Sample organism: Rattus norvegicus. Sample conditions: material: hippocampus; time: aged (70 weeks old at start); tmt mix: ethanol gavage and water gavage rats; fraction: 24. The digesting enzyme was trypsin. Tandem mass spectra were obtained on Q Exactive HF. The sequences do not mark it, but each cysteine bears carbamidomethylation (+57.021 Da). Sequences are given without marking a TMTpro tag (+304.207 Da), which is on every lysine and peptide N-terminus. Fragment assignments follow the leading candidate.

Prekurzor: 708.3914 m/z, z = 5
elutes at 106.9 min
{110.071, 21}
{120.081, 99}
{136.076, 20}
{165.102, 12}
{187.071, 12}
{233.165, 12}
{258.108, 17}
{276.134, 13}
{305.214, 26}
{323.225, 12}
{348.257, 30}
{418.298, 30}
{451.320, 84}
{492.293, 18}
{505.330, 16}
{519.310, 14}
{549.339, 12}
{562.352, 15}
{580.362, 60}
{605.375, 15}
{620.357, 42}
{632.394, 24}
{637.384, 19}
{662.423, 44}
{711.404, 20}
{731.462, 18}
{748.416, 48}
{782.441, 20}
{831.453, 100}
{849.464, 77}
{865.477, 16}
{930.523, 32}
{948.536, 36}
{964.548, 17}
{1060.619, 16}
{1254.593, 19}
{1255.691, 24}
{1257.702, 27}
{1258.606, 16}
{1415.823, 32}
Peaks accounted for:
y1 +K 451.320
y2 +E 580.362
y3 +M 711.404
y4 +A 782.441
b1 +L 418.298
b2 +S 505.330
b3 +D 620.357
b4 +Q 748.416
b5 +T 849.464
b6 +V 948.536
b22^2 1255.691
y2-18 562.352
y5-64 865.477
y6-64 964.548
b5-18 831.453
b6-18 930.523
int GE 187.071
int AGE 258.108
int FQ 276.134
H immonium 110.071
F immonium 120.081
whole tag 305.214
Top hit: LSDQTVLFQGAGEAALGIAHLIVM[Oxidation]AMEK (strong, 90%)
Calculated mass: 3536.9232 Da | Intensity explained: 70% | Bonds covered: 11 of 27 | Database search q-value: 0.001